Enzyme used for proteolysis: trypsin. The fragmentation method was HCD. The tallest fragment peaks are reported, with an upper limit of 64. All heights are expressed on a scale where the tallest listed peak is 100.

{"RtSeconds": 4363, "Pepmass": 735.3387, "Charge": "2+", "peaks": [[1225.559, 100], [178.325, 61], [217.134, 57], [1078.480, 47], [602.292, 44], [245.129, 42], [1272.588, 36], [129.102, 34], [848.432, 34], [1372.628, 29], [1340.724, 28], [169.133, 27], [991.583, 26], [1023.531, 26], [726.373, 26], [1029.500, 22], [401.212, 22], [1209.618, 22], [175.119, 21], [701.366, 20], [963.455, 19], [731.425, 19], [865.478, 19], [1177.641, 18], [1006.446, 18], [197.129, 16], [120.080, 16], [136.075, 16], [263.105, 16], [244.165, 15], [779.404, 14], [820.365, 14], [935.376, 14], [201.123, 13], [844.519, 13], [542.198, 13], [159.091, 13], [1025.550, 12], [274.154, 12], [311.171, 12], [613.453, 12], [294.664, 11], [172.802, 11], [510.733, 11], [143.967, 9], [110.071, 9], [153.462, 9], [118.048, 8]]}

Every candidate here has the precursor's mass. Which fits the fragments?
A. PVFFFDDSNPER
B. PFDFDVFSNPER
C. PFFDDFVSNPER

Answer: C

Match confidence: near certain, 99%
Peak identities: 175.119 (y1); 401.212 (y3); 602.292 (y5); 701.366 (y6); 848.432 (y7); 963.455 (y8); 1078.480 (y9); 1225.559 (y10); 1372.628 (y11); 245.129 (b2); 217.134 (a2); 263.105 (internal FD); 120.080 (immonium F)